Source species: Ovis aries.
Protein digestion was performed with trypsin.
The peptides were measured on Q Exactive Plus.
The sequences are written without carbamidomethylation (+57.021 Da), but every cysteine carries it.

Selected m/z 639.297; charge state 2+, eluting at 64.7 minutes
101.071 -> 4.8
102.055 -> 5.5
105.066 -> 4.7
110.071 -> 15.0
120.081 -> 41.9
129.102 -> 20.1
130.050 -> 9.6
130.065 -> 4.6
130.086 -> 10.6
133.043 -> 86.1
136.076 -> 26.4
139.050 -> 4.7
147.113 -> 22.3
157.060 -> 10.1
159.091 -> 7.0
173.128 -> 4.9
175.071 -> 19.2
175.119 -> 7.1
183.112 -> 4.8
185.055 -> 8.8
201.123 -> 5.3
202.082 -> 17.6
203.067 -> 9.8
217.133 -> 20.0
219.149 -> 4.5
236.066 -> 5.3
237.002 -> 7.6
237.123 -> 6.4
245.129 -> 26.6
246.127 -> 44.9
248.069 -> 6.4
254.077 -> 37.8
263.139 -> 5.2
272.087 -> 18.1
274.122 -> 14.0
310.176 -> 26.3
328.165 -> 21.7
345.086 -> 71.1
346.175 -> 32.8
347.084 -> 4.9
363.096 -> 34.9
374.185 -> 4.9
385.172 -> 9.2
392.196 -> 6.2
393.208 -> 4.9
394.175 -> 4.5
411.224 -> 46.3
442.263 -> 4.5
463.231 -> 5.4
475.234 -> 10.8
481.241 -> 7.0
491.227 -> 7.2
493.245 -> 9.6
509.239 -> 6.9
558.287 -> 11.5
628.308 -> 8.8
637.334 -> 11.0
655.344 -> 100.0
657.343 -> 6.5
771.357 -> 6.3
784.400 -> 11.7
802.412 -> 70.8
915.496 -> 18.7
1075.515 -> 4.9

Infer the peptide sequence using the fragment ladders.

The precursor sits at m/z 639.297 with charge 2+, so the neutral mass is 1276.579 Da.

y ions: C-terminus first, starting mass water plus a proton (19.018):
y1 147.113: +128.095 = K
y2 310.176: +163.063 = Y
y3 411.224: +101.048 = T
y4 558.287: +147.063 = F
y5 655.344: +97.057 = P
y6 802.412: +147.068 = F
y7 915.496: +113.084 = L/I
What is left from the last y ion to MH+: 362.09 = unidentified residues

b ladder from the N-terminus, baseline proton = 1.007:
b2 203.067: +202.060 = a gap that fits A + M, or D + S (order open)
b3 363.096: +160.029 = C(+57.02)

These steps get as far as <202.060>CLFPFTYK, leaving the gaps open. I and L are not distinguished.

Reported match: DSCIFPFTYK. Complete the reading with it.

The gap of 202.060 is DS, calculated 202.059.
Peptide mass: 1276.580 Da (calculated).

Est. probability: 99%
Assignments:
immonium F	120.081
y1-H2O	129.102
y1-NH3	130.086
immonium C(cam)	133.043
immonium Y	136.076
y1	147.113
a2	175.071
b2-H2O	185.055
b2	203.067
internal-FP-CO	217.133
internal-FP	245.129
internal-CI-CO	246.127
internal-SC	248.069
internal-CI	274.122
y2	310.176
internal-PFT-H2O	328.165
b3-H2O	345.086
internal-PFT	346.175
b3	363.096
internal-FPF	392.196
y3-H2O	393.208
y3	411.224
internal-FPFT	493.245
internal-PFTY	509.239
y4	558.287
y5-H2O	637.334
y5	655.344
y6-H2O	784.400
y6	802.412
y7	915.496